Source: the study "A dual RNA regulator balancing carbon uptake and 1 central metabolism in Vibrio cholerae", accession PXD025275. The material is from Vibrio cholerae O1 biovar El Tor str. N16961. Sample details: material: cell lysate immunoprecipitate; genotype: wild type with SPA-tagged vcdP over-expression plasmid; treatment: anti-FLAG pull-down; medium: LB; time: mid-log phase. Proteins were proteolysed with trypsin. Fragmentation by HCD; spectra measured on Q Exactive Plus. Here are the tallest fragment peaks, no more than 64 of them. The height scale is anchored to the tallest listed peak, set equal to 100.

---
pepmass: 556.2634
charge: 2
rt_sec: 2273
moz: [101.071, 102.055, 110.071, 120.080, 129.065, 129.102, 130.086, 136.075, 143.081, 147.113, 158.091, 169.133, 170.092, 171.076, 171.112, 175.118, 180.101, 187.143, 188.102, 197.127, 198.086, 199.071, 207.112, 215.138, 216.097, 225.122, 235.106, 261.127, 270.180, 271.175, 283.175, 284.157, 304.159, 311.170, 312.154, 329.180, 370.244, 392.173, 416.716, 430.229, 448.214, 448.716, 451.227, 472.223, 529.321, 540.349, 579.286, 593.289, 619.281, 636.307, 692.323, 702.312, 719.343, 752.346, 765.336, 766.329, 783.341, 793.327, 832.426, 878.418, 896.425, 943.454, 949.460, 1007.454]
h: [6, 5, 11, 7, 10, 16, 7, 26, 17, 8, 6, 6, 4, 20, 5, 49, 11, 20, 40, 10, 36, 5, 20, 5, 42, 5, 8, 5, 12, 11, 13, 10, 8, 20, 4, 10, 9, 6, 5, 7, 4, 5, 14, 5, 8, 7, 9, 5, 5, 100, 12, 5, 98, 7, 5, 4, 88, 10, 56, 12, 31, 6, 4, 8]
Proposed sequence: NTIM[Oxidation]GQFER (99%)
Calculated mass: 1110.5128 Da
Precursor mass error: -0.5 ppm
Matched intensity: 69%
From protein: ATP-dependent RNA helicase, DEAD box family (VC_A0061, Q9KNA4)
Precursor neutral mass: 1110.512 Da
Residues whose order the peaks leave open: N1-T2
Fragment assignments: 636.307 is y5, 719.343 is y6-CH4SO, 783.341 is y6, 832.426 is y7-CH4SO, 175.118 is y1, 216.097 is b2, 188.102 is a2, 198.086 is b2-H2O, 896.425 is y7, 311.170 is b3-H2O, 187.143 is TI-CO internal, 451.227 is y3, 878.418 is y7-H2O, 197.127 is TI-H2O internal, 329.180 is b3, 579.286 is y4, 304.159 is y2, 120.080 is F immonium, 392.173 is y6++, 101.071 is Q immonium, 158.091 is y1-NH3, 416.716 is y7-CH4SO++, 102.055 is E immonium, 261.127 is IM[Oxidation] internal, 448.716 is y7++, 619.281 is y5-NH3, 199.071 is b2-NH3, 765.336 is y6-H2O, 215.138 is TI internal, 312.154 is b3-NH3